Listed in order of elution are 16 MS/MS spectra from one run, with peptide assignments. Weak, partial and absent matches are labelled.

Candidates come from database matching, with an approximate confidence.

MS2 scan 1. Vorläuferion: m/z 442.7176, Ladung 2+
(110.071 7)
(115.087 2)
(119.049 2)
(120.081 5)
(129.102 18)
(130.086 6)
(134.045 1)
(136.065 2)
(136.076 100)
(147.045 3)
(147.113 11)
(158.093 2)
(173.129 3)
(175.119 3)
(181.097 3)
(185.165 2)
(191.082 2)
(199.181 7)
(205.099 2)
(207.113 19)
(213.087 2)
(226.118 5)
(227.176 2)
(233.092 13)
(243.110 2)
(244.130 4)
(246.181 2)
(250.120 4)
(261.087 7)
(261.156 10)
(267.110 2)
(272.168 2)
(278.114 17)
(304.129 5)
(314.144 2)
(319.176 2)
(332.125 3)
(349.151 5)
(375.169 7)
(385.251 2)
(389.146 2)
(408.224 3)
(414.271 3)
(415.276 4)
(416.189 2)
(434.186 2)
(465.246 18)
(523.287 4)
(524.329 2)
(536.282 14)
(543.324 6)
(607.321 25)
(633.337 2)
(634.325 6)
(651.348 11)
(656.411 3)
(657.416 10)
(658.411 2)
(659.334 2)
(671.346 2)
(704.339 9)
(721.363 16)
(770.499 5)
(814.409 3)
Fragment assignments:
  147.113 y1
  261.156 y2
  408.224 y3
  465.246 y4
  536.282 y5
  607.321 y6
  721.363 y7
  278.114 b2
  349.151 b3
  129.102 y1-H2O
  130.086 y1-NH3
  244.130 y2-NH3
  704.339 y7-NH3
  261.087 b2-NH3
  332.125 b3-NH3
  250.120 a2
  205.099 int. GF
  314.144 int. NAAG
  120.081 Imm-F
  136.076 Imm-Y
Sequences that fit:
#1 YNAAGFNK (confidence 99%)
Theoretical neutral mass: 883.4188 Da
Peptide ends: one end was not made by the enzyme

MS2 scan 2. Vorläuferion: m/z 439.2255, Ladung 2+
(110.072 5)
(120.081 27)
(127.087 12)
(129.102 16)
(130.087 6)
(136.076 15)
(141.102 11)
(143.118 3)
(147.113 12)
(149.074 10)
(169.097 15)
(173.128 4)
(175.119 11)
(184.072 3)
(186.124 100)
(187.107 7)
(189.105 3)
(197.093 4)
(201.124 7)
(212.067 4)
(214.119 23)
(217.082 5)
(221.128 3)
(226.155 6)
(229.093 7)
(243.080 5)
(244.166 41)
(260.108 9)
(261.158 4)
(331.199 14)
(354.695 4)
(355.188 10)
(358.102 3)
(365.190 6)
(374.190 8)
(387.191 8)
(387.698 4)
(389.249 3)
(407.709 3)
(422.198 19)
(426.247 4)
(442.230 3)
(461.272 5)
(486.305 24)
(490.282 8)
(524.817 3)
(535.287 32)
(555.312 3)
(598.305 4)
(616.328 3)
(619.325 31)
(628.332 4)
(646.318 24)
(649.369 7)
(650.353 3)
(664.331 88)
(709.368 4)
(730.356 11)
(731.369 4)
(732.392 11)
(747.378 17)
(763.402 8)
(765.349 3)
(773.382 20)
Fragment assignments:
  147.113 y1
  244.166 y2
  331.199 y3
  535.287 y5
  664.331 y6
  763.402 y7
  214.119 b2
  129.102 y1-H2O
  130.087 y1-NH3
  226.155 y2-H2O
  646.318 y6-H2O
  197.093 b2-NH3
  186.124 a2
  120.081 Imm-F
Sequences that fit:
#1 NVEGFSPK (confidence 99%)
Theoretical neutral mass: 876.4341 Da

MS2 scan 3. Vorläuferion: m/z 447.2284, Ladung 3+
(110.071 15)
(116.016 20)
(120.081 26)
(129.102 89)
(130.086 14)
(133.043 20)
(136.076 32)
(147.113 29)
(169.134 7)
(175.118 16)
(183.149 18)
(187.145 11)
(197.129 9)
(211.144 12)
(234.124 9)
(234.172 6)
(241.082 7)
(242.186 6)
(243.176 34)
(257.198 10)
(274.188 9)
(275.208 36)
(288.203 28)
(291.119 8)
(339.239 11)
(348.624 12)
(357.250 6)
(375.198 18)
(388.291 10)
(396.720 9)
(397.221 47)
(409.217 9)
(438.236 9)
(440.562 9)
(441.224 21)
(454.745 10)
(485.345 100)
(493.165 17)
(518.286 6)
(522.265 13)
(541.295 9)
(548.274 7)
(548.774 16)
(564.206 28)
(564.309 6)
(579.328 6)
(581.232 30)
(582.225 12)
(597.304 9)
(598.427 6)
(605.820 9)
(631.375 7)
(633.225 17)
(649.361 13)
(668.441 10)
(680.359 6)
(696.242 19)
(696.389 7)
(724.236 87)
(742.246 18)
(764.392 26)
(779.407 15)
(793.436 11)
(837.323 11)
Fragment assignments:
  147.113 y1
  275.208 y2
  388.291 y3
  485.345 y4
  243.176 y4^2+
  598.427 y5
  541.295 y9^2+
  605.820 y10^2+
  742.246 b6
  129.102 y1-H2O
  130.086 y1-NH3
  257.198 y2-H2O
  597.304 y10-NH3^2+
  241.082 b2-H2O
  493.165 b4-H2O
  564.206 b5-H2O
  724.236 b6-H2O
  837.323 b7-H2O
  441.224 parent-H2O^3+
  183.149 int. IP-CO
  211.144 int. IP
  242.186 int. IK
  339.239 int. PIK
  110.071 Imm-H
  133.043 Imm-C(cam)
Sequences that fit:
#1 EEDHAC(cam)IPIKK (confidence 99%)
Theoretical neutral mass: 1338.6602 Da
Peptide ends: one end was not made by the enzyme

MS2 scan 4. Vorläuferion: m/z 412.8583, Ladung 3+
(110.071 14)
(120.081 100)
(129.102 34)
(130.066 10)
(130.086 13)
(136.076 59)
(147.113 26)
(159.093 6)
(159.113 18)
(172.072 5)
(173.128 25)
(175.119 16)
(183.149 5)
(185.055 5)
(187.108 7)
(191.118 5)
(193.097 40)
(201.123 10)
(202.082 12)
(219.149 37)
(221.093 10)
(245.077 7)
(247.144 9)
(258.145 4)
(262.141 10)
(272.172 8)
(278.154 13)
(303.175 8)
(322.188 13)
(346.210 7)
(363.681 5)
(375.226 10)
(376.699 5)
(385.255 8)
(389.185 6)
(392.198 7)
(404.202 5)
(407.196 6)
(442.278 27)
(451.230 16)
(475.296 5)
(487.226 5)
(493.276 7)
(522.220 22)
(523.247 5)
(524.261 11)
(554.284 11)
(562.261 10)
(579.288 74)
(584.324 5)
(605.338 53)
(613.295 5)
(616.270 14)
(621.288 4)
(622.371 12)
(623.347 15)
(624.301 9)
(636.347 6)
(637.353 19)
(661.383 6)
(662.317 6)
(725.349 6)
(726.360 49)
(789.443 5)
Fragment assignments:
  147.113 y1
  278.154 y2
  407.196 y3
  522.220 y4
  621.288 y5
  487.226 b4
  616.270 b5
  129.102 y1-H2O
  130.086 y1-NH3
  389.185 y3-H2O
  159.093 Imm-W
Sequences that fit:
#1 DGKWEVDEMK (confidence 90%)
Theoretical neutral mass: 1235.5492 Da
Peptide ends: one end was not made by the enzyme

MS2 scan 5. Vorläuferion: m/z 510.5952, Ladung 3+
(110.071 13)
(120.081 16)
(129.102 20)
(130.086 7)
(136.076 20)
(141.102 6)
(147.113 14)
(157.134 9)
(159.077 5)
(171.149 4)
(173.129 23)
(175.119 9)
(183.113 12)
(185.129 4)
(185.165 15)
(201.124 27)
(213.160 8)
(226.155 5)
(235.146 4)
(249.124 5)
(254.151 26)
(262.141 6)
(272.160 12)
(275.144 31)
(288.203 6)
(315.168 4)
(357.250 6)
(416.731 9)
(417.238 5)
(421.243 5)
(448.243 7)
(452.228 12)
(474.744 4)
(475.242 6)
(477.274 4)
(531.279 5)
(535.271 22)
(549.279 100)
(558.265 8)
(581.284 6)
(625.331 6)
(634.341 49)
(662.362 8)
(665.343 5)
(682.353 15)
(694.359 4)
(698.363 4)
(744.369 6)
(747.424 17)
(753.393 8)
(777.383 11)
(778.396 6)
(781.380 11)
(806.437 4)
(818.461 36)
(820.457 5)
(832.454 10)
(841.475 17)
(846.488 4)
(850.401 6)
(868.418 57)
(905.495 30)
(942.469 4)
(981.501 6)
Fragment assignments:
  147.113 y1
  549.279 y4
  275.144 y4^2+
  662.362 y5
  777.383 y6
  254.151 b4^2+
  129.102 y1-H2O
  130.086 y1-NH3
  850.401 b7-NH3
  110.071 Imm-H
Sequences that fit:
#1 KLHQMNDLC(cam)LEK with an M+1 precursor (confidence 45%)

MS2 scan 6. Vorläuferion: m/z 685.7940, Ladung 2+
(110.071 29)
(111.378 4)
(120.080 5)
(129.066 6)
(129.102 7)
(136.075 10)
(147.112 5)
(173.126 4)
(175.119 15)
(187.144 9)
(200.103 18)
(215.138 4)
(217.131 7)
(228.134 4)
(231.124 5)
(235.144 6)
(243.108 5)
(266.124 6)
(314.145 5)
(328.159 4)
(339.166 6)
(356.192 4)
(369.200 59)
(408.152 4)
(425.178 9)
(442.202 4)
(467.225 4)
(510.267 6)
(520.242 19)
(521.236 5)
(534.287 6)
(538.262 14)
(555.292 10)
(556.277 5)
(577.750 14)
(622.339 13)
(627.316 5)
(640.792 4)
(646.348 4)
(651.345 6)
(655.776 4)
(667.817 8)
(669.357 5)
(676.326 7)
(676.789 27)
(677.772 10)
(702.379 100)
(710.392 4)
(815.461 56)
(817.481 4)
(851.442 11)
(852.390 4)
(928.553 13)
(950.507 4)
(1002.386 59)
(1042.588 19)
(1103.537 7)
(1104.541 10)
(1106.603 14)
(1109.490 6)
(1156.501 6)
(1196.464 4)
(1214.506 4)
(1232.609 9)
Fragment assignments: no ion series assigned
Sequences that fit: no peptide assigned

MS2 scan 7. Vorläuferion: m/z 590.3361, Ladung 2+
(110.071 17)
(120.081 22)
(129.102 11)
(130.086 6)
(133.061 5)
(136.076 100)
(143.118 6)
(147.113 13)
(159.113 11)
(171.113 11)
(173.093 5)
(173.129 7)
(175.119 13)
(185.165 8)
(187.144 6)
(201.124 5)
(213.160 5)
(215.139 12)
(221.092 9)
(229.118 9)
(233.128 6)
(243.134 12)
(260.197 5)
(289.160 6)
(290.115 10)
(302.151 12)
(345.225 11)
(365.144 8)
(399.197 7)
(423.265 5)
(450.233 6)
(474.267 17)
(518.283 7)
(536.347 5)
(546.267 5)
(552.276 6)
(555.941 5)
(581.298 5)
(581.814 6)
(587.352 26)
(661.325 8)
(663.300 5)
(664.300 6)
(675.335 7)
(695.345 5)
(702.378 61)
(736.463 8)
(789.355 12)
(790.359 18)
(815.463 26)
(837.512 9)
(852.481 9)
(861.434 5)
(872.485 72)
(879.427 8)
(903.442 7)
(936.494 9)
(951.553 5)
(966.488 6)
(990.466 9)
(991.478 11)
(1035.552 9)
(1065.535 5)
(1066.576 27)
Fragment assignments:
  147.113 y1
  260.197 y2
  423.265 y3
  536.347 y4
  736.463 y6
  837.512 y7
  951.553 y8
  1066.576 y9
  229.118 b2
  129.102 y1-H2O
  130.086 y1-NH3
  903.442 b8-NH3
  201.124 a2
  136.076 Imm-Y
Sequences that fit:
#1 LN(deam)NTTVLYLK (confidence 99%)
Theoretical neutral mass: 1178.6547 Da

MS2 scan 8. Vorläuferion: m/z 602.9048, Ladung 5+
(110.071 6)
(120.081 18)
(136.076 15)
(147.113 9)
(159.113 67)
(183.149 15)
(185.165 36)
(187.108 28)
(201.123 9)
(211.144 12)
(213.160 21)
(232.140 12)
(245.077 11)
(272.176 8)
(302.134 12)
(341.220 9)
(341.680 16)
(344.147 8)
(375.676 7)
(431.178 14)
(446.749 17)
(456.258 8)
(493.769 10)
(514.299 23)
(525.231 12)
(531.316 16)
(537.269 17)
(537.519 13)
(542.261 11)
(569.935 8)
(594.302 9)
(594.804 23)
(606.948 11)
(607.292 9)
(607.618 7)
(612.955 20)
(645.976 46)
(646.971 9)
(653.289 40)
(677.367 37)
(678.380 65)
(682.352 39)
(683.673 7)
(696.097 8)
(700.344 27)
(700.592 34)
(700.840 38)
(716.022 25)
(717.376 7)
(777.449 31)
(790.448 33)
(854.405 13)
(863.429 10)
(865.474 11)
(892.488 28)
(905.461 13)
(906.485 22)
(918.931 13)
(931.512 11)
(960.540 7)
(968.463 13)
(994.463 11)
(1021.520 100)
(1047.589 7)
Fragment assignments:
  232.140 y2
  854.405 y15^2+
  569.935 y15^3+
  918.931 y16^2+
  612.955 y16^3+
  968.463 y17^2+
  645.976 y17^3+
  683.673 y18^3+
  716.022 y19^3+
  213.160 b2
  185.165 a2
  110.071 Imm-H
Sequences that fit:
#1 VLPPSQDQPLVEANHLLHESDTDKDGR (confidence 85%)
Theoretical neutral mass: 3009.4792 Da
Peptide ends: one end was not made by the enzyme

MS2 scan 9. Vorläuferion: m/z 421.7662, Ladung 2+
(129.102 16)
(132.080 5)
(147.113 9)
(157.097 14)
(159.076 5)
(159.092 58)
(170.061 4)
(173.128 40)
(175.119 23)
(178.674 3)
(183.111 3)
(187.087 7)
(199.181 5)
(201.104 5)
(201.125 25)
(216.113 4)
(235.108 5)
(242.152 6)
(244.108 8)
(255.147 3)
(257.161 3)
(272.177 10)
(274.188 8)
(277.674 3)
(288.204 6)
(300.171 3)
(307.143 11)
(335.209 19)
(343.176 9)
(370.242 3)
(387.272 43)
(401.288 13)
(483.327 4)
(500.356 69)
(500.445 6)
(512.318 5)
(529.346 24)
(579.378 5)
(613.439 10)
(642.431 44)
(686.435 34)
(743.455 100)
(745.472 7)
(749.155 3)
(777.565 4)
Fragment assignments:
  175.119 y1
  274.188 y2
  387.272 y3
  500.356 y4
  686.435 y5
  743.455 y6
  157.097 b2
  343.176 b3
  257.161 y2-NH3
  370.242 y3-NH3
  483.327 y4-NH3
  335.209 y5-NH3^2+
  129.102 a2
  216.113 int. GW-CO
  244.108 int. GW
  272.177 int. WL-CO
  300.171 int. WL
  159.092 Imm-W
Sequences that fit:
#1 VGWLLVR (confidence 99%)
Theoretical neutral mass: 841.5174 Da
Peptide ends: one end was not made by the enzyme

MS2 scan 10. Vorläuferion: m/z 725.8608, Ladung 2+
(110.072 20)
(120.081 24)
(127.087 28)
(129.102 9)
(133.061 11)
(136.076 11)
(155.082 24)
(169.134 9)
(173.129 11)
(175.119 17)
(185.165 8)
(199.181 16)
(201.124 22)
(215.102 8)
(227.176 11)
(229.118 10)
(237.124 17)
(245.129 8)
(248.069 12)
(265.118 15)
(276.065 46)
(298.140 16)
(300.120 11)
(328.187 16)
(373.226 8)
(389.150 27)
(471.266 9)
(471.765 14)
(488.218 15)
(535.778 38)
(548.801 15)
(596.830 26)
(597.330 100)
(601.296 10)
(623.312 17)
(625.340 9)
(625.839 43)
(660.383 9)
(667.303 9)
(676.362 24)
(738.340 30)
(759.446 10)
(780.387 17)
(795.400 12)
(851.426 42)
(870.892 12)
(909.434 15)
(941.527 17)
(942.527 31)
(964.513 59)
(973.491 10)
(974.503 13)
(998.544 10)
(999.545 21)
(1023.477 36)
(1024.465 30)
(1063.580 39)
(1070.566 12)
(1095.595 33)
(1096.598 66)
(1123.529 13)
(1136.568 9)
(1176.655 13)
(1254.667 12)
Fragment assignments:
  175.119 y1
  780.387 y6
  909.434 y7
  1024.465 y8
  1123.529 y9
  215.102 b2
  328.187 b3
  120.081 Imm-F
Sequences that fit:
#1 VDLVDEN(deam)FTELR (confidence 70%)

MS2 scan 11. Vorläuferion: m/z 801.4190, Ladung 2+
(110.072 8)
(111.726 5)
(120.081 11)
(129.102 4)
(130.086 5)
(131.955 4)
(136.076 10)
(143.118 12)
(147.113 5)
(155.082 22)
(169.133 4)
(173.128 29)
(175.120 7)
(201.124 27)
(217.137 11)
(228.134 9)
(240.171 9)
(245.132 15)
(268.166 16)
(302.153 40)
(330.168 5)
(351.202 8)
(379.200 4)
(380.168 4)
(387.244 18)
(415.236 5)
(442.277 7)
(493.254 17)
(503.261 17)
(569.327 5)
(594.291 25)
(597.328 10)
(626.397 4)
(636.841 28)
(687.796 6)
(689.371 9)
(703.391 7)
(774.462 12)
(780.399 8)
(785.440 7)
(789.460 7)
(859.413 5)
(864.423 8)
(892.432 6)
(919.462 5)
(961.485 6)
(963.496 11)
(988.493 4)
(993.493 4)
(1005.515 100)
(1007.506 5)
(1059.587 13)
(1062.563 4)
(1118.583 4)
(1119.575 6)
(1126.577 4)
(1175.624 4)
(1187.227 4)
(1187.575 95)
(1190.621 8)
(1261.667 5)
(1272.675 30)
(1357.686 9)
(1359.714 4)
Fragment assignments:
  147.113 y1
  780.399 y6
  1005.515 y8
  503.261 y8^2+
  1175.624 y10
  1272.675 y11
  636.841 y11^2+
  201.124 b2
  330.168 b3
  597.328 b6
  129.102 y1-H2O
  130.086 y1-NH3
  988.493 y8-NH3
  173.128 a2
  569.327 a6
  268.166 int. PGI
  136.076 Imm-Y
Sequences that fit:
#1 SLEPGIPQWANYVK (confidence 99%)
Theoretical neutral mass: 1600.8249 Da
Peptide ends: one end was not made by the enzyme

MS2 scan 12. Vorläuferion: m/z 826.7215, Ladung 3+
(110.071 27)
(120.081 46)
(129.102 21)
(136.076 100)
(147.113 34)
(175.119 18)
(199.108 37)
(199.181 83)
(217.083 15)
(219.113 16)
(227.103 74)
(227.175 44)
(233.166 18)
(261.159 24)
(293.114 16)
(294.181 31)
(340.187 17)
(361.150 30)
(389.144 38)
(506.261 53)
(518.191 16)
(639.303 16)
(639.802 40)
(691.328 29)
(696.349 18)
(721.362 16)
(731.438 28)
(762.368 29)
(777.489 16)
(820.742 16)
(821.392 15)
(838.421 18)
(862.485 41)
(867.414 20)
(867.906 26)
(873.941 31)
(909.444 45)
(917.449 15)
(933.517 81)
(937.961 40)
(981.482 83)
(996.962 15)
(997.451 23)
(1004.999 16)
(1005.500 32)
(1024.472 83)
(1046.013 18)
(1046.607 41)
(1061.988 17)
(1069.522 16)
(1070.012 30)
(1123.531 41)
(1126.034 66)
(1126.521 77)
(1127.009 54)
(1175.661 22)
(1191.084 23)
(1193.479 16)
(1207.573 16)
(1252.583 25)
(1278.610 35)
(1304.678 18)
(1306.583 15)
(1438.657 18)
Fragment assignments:
  147.113 y1
  1304.678 y11
  721.362 y12^2+
  838.421 y14^2+
  873.941 y15^2+
  909.444 y16^2+
  937.961 y17^2+
  981.482 y18^2+
  129.102 y1-H2O
  389.144 b3-NH3
  110.071 Imm-H
  120.081 Imm-F
  136.076 Imm-Y
Sequences that fit:
#1 QNYE(-h2o)SGAASFHSLSLHMQDFVK (confidence 35%)
#2 IIEEC(cam)VSQIVLHC(cam)SGMDPDFK with an M+1 precursor (confidence 10%)
#3 QNYES(-h2o)GAASFHSLSLHMQDFVK (confidence 5%)

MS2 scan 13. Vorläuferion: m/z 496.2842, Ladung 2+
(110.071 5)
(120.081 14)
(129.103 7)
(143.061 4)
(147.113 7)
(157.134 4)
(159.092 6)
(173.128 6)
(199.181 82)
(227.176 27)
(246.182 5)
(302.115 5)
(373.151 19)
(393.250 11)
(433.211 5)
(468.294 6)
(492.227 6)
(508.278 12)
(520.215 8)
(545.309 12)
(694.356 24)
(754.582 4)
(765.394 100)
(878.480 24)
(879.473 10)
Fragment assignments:
  147.113 y1
  246.182 y2
  393.250 y3
  508.278 y4
  694.356 y5
  765.394 y6
  878.480 y7
  227.176 b2
  129.103 y1-H2O
  199.181 a2
  302.115 int. WD
  373.151 int. AWD
  120.081 Imm-F
  159.092 Imm-W
Sequences that fit:
#1 LLAWDFVK (confidence 99%)
Theoretical neutral mass: 990.5539 Da
Peptide ends: one end was not made by the enzyme

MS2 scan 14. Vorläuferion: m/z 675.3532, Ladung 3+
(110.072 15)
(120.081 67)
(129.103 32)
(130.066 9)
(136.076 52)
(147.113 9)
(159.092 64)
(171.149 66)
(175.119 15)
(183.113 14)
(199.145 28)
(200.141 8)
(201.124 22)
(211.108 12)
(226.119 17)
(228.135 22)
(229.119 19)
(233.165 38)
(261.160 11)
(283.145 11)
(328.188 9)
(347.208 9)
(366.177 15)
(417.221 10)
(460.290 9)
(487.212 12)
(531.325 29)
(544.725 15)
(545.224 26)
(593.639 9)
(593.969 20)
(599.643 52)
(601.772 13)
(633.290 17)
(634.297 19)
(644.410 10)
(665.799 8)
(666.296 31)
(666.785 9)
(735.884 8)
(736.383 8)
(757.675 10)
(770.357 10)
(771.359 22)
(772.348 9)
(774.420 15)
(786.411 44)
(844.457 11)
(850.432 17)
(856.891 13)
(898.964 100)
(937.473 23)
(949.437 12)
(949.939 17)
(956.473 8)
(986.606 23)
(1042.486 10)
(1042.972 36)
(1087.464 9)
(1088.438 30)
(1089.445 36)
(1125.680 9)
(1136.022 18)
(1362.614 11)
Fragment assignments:
  175.119 y1
  347.208 y3
  460.290 y4
  531.325 y5
  644.410 y6
  735.884 y13^2+
  786.411 y14^2+
  850.432 y15^2+
  898.964 y16^2+
  599.643 y16^3+
  228.135 b2
  211.108 b2-NH3
  956.473 b9-H2O
  1362.614 b12-H2O
  200.141 a2
  136.076 Imm-Y
  736.383 y13^2+ M+1
Sequences that fit:
#1 LNPQTGLIDYDQLALTAR and a sodium ion in place of a proton (+21.982 Da), position not fixed by the fragments (confidence 90%)

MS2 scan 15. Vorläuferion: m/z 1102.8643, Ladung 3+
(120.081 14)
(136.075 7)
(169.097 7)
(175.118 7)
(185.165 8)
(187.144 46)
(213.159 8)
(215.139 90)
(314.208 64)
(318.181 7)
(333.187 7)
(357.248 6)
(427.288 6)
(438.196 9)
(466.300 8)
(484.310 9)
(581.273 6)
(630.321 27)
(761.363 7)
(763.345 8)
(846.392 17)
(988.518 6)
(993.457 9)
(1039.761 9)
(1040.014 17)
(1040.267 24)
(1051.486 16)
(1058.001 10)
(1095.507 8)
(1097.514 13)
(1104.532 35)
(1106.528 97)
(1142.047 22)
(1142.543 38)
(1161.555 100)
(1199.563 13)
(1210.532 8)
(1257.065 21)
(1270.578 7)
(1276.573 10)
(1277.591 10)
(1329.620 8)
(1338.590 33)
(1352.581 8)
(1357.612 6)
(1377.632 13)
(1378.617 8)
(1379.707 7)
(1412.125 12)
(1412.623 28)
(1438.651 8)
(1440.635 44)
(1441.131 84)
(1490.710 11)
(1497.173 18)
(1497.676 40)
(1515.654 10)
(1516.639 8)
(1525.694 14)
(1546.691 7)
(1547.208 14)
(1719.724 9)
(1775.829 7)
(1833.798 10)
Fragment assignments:
  175.118 y1
  333.187 y3
  630.321 y6
  846.392 y8
  993.457 y9
  1161.555 y11
  581.273 y11^2+
  1276.573 y12
  1377.632 y13
  1490.710 y14
  1058.001 y19^2+
  1106.528 y20^2+
  1142.047 y21^2+
  1199.563 y22^2+
  1257.065 y23^2+
  1338.590 y24^2+
  1412.125 y25^2+
  1440.635 y26^2+
  1497.173 y27^2+
  1546.691 y28^2+
  215.139 b2
  314.208 b3
  427.288 b4
  484.310 b5
  1097.514 y20-H2O^2+
  466.300 b5-H2O
  187.144 a2
  169.097 int. AP
  185.165 int. LV-CO
  213.159 int. LV
  318.181 int. LGF
  438.196 int. PPQD
  120.081 Imm-F
  136.075 Imm-Y
  1142.543 y21^2+ M+1
  1412.623 y25^2+ M+1
  1441.131 y26^2+ M+1
  1497.676 y27^2+ M+1
Sequences that fit:
#1 TLVLGFYDDAPPQDHFLTDPAFSEPAEGTR (confidence 99%)
Theoretical neutral mass: 3305.5517 Da
Peptide ends: one end was not made by the enzyme

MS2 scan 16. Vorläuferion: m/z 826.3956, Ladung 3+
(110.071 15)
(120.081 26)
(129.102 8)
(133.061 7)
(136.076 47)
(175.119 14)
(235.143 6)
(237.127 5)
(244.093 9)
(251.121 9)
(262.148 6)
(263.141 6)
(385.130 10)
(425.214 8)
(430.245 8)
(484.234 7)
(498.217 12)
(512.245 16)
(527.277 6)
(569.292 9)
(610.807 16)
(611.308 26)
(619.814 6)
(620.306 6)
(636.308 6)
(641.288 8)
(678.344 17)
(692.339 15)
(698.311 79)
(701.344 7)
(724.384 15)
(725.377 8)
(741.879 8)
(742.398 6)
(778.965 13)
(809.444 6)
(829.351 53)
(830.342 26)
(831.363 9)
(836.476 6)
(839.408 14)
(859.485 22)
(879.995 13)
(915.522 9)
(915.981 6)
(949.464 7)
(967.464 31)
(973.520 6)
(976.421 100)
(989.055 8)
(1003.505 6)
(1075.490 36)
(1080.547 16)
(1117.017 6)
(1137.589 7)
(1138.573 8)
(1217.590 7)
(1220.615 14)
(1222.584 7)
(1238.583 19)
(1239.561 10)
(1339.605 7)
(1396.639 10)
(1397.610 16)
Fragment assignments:
  175.119 y1
  262.148 y2
  425.214 y3
  512.245 y4
  641.288 y5
  698.311 y6
  829.351 y7
  976.421 y8
  1075.490 y9
  1339.605 y11
  1396.639 y12
  385.130 b3
  498.217 b4
  611.308 b5
  724.384 b6
  839.408 b7
  967.464 b8
  484.234 b8^2+
  1080.547 b9
  1137.589 b10
  569.292 b10^2+
  619.814 b11^2+
  701.344 b12^2+
  949.464 b8-H2O
  1220.615 b11-H2O
  610.807 b11-H2O^2+
  692.339 b12-H2O^2+
  741.879 b13-H2O^2+
  1238.583 parent^2+
  235.143 int. YV-CO
  244.093 int. DQ
  263.141 int. YV
  110.071 Imm-H
  120.081 Imm-F
  136.076 Imm-Y
Sequences that fit:
#1 SC(cam)HILLDQLGTYVFMGESYSR with an M+1 precursor (confidence 99%)
Theoretical neutral mass: 2475.1563 Da

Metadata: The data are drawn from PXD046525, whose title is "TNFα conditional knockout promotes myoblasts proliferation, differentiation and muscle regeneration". Organism of origin: Mus musculus. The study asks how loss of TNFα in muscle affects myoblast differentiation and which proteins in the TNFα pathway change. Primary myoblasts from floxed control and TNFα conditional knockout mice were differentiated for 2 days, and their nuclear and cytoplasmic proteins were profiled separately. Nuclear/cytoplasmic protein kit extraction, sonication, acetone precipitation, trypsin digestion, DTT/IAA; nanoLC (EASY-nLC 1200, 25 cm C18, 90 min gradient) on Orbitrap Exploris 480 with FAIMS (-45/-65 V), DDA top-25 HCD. Sample details: material: primary myoblasts; genotype: floxed control (Tnf flox); time: 2 days differentiation; extract: cytoplasmic protein fraction. The enzyme used for digestion was trypsin. Acquired on Orbitrap Exploris 480 with HCD.